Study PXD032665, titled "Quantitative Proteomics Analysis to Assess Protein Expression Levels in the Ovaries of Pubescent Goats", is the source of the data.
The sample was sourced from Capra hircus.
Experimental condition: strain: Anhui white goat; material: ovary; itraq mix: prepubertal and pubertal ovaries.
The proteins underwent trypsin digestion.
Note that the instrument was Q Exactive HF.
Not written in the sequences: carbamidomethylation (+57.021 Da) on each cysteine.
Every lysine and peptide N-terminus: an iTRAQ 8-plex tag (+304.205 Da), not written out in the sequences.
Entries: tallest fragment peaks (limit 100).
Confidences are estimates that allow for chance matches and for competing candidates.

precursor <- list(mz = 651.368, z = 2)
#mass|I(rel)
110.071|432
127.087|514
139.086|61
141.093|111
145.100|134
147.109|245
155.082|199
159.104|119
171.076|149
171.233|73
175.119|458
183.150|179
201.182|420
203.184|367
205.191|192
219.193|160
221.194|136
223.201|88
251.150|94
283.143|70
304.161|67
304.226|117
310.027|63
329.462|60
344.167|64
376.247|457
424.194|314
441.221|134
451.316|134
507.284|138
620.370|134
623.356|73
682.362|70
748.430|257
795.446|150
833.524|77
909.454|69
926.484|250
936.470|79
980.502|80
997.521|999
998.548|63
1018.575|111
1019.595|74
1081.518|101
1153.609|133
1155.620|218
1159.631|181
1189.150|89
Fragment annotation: 110.07 immonium H | 175.12 y1 | 304.16 y2 | 376.25 b1 | 424.19 y3-NH3 | 441.22 y3 | 507.28 b2 | 620.37 b3 | 682.36 y5 | 748.43 b4 | 795.45 y6 | 909.45 y7-NH3 | 926.48 y7
What it could be:
1. AMLQLHER, confident
Modified residues: only the fixed ones; Calculated monoisotopic mass: 1300.7228 Da; Share of listed intensity explained: 33%; Backbone bonds with an ion: 7 of 7